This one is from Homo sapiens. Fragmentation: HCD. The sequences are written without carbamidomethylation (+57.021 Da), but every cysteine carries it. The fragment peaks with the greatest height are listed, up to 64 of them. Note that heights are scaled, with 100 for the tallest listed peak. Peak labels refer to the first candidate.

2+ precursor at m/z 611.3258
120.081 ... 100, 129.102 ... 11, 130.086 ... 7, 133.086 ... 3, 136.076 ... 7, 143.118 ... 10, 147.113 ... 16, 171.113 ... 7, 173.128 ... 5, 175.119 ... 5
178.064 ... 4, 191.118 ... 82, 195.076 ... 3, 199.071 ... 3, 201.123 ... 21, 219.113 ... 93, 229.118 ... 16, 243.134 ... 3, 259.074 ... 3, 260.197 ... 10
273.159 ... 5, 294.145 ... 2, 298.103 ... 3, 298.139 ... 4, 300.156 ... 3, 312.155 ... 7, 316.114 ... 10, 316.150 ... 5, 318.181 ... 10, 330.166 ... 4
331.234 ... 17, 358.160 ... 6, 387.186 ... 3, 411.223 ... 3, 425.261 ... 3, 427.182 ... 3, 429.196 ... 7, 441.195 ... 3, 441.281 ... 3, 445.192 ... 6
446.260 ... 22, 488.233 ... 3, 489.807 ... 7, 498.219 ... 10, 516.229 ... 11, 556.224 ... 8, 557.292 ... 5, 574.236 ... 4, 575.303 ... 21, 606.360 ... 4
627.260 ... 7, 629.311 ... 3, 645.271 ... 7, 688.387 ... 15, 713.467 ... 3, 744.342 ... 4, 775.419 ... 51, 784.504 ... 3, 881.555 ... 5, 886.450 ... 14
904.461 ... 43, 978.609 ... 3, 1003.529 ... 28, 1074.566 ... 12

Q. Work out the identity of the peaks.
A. 147.113 y_1 +K, 260.197 y_2 +L, 331.234 y_3 +A, 446.260 y_4 +D, 575.303 y_5 +E, 688.387 y_6 +I, 775.419 y_7 +S, 904.461 y_8 +E, 1003.529 y_9 +V, 1074.566 y_10 +A, 219.113 b_2 +FA, 318.181 b_3 +V, 129.102 y_1-H2O, 130.086 y_1-NH3, 557.292 y_5-H2O, 886.450 y_8-H2O, 191.118 a_2, 143.118 int. AV-CO, 171.113 int. AV, 173.128 int. SI-CO, 201.123 int. SI, 229.118 int. VE, 243.134 int. IE, 298.103 int. EDA-H2O, 298.139 int. VES-H2O, 300.156 int. AVE, 312.155 int. ESI-H2O, 316.114 int. EDA, 316.150 int. VES, 330.166 int. ESI, 358.160 int. IED, 387.186 int. AVES, 429.196 int. IEDA, 445.192 int. SIED, 120.081 immonium F

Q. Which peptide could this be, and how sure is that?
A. FAVESIEDALK
Certainty: 0.99